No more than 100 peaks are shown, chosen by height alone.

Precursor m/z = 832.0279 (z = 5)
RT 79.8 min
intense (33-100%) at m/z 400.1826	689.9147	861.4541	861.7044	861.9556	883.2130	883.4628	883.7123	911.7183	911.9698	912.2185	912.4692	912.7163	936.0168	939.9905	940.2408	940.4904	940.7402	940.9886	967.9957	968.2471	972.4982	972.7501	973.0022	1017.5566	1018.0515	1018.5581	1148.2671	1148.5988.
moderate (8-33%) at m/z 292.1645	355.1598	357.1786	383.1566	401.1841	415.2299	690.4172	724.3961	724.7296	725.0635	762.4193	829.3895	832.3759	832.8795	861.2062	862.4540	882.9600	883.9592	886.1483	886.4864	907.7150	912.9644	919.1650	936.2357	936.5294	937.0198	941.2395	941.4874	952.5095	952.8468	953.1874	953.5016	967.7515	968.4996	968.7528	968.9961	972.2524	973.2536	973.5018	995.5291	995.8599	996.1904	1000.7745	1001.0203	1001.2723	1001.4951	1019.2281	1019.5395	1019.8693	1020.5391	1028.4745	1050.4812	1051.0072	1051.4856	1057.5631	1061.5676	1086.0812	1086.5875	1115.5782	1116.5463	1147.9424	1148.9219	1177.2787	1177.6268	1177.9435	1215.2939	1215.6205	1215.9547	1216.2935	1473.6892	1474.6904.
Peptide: (carb)-NIEIDSPYEISRAPDELHYTYLDTFGRPVIVAYKK
Probability correct: 99%
Runners-up: n/a
Precursor error: +1.9 ppm
Intensity explained: 22%
Bond coverage: 9 of 34
Precursor neutral mass: 4155.103 Da
Stretches of unproven order: N1-E3, D5-S6, Y8-L17, T20-D23, T24-G26, R27-K35
Marked peaks: 400.1826: b3; 1018.0515: y17²⁺ isotope; 1018.5581: y17²⁺ 2nd isotope; 1148.5988: y29³⁺ 2nd isotope; 689.9147: y12²⁺; 936.0168: y16²⁺; 1017.5566: y17²⁺; 1148.2671: y29³⁺ isotope; 1215.6205: y31³⁺ isotope; 690.4172: y12²⁺ isotope; 383.1566: b3-NH3; 1215.9547: y31³⁺ 2nd isotope; 724.7296: y18³⁺ isotope; 1147.9424: y29³⁺; 1086.5875: y18²⁺ isotope; 724.3961: y18³⁺; 1028.4745: b26³⁺; 401.1841: b3 isotope; 1216.2935: y31³⁺ 3rd isotope; 1215.2939: y31³⁺; 725.0635: y18³⁺ 2nd isotope; 1086.0812: y18²⁺; 1115.5782: y28³⁺

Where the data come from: In terms of species, the sample is from Homo sapiens. Sample details: strain: U2OS; treatment: untreated; time: 0 h; extract: His10-SUMO-2 conjugate purification (denaturing). The peptides result from digestion with trypsin. Acquired with HCD fragmentation.